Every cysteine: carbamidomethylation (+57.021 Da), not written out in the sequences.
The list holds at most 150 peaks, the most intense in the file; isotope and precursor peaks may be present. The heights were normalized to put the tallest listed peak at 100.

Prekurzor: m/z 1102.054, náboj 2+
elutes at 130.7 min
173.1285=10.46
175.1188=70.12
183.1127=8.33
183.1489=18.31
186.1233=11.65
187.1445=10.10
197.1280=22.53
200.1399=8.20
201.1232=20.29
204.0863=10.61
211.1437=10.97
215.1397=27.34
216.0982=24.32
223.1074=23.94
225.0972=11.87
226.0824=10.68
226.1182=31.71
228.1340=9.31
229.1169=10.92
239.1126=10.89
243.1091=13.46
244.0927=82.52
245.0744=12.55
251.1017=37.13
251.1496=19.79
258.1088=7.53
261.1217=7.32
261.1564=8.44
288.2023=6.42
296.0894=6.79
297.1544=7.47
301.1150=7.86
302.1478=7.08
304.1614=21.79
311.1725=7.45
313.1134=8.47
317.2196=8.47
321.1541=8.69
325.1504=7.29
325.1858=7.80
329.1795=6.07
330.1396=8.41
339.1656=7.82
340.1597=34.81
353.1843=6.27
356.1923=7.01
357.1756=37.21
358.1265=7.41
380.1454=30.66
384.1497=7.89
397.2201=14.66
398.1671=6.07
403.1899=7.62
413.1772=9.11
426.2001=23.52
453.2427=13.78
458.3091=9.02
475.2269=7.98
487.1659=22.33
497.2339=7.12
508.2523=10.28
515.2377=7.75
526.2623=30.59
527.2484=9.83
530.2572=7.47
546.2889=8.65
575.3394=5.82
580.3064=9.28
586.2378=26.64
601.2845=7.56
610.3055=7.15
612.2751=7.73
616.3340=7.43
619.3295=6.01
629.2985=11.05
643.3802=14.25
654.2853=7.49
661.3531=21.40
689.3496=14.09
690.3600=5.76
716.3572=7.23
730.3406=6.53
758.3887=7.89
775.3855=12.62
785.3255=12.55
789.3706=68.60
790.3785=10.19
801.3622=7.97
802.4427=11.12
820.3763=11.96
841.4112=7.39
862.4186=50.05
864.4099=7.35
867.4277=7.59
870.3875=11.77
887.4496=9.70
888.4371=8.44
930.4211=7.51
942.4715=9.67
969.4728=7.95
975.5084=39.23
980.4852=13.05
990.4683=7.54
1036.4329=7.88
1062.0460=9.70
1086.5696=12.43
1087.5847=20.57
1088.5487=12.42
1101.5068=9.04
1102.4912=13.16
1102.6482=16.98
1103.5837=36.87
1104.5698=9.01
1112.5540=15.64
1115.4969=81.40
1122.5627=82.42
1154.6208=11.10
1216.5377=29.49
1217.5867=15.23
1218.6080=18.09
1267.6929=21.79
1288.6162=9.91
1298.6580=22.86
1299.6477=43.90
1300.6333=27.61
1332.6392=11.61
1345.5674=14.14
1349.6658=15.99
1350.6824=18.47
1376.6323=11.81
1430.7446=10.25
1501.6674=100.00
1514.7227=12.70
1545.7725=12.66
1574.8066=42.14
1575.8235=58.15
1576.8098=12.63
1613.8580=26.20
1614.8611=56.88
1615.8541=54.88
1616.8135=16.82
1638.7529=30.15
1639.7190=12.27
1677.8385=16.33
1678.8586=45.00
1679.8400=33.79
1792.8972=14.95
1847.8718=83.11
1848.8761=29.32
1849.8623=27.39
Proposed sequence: DQLSANPQNIFLSNGASEAVK (0.90)
Elemental formula: C94H151N27O34; Theoretical neutral mass: 2202.0917 Da; Intensity explained: 19%; Bond coverage: 10 of 20; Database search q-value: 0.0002; Measured neutral mass: 2202.093 Da; Stretches of unproven order: D1-Q2, S4-A5, P7-I10, G15-E18, A19-K21
Fragment ions: 216.10 -> a(2) | 226.08 -> b(2)-H2O | 244.09 -> b(2) | 317.22 -> y(3) | 329.18 -> a(3) | 339.17 -> b(3)-H2O | 357.18 -> b(3) | 426.20 -> b(4)-H2O | 497.23 -> b(5)-H2O | 515.24 -> b(5) | 629.30 -> b(6) | 661.35 -> y(7) | 775.39 -> y(8) | 862.42 -> y(9) | 975.51 -> y(10) | 1104.57 -> y(11)-H2O | 1122.56 -> y(11) | 1574.81 -> y(15) | 1575.82 -> y(15) 13C

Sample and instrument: In terms of species, the sample is from Schistosoma mansoni. For digestion, trypsin was used.